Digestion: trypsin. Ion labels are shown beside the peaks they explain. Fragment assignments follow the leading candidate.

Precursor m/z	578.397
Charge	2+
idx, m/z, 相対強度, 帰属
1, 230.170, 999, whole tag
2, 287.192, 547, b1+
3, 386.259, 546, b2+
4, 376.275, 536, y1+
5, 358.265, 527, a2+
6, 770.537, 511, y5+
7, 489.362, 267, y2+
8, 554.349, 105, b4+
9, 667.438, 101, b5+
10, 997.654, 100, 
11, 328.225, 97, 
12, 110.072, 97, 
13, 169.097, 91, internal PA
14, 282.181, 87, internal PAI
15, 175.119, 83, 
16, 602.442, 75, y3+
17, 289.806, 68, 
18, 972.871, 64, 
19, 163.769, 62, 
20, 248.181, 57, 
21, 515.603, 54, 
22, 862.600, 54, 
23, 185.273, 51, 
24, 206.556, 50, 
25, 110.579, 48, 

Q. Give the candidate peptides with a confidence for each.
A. (+229.16)-GVPAILK(+229.16)
Match probability: 98%